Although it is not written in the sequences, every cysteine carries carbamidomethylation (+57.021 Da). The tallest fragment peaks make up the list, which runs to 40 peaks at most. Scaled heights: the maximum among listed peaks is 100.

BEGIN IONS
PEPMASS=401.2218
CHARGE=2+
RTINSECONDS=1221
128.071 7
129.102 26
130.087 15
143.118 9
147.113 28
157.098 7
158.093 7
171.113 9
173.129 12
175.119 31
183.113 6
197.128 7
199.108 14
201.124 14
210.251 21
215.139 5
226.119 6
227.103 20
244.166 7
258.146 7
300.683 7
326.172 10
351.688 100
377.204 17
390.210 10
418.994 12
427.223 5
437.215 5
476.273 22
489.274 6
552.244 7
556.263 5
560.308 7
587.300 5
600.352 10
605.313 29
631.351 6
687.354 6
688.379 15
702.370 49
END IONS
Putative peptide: VPEVTEK
Assignment confidence: 0.99
Alternatives: n/a
Mods: none | Theoretical neutral mass: 800.4280 Da | Share of listed intensity explained: 66% | Cleavages seen: 5 of 6 | Taxon: Homo sapiens | Order taken from the database: T5-E6
Ions assigned: 147.11 [y1+]; 377.20 [y3+]; 476.27 [y4+]; 605.31 [y5+]; 702.37 [y6+]; 351.69 [y6++]; 197.13 [b2+]; 326.17 [b3+]; 129.10 [y1-H2O+]; 130.09 [y1-NH3+]; 258.15 [y2-H2O+]; 587.30 [y5-H2O+]; 173.13 [int. VT-CO]; 183.11 [int. VT-H2O]; 199.11 [int. PE-CO]; 201.12 [int. VT]; 227.10 [int. PE]; 427.22 [int. PEVT]; 556.26 [int. PEVTE]

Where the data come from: Organism of origin: Homo sapiens. Protease used: trypsin. Tandem mass spectra were obtained on LTQ Orbitrap by means of HCD fragmentation.